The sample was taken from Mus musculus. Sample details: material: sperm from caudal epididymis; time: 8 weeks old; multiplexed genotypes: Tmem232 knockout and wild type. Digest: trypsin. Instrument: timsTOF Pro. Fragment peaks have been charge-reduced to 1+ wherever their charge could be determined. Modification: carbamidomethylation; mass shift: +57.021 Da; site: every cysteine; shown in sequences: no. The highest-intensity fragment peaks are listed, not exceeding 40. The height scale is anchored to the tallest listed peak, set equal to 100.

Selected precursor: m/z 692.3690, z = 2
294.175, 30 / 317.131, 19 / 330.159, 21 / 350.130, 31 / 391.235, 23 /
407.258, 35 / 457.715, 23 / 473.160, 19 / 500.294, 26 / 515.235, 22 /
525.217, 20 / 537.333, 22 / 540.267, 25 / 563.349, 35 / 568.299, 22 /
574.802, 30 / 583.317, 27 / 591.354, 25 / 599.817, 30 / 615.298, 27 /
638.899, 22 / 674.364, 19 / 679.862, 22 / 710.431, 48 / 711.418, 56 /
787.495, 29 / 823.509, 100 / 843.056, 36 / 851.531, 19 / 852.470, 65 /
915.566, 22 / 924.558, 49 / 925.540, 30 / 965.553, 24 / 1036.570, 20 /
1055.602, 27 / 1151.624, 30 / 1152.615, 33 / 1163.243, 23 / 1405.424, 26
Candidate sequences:
1. EAQMTIFGVLFK (near certain)
Modified residues: none | Chemical formula: C65H102N14O17S | Calculated mass: 1382.7268 Da | Intensity explained: 27% | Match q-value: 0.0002 | Protein match: Regulator of G-protein signaling 22 (Rgs22, G3UYX5) | Protein positions: 1111-1122
Assignments:
y3 +LFK	407.258
y5 +GV	563.349
y6 +F	710.431
y7 +I	823.509
y8 +T	924.558
y9 +M	1055.602
y10-H2O^2	583.317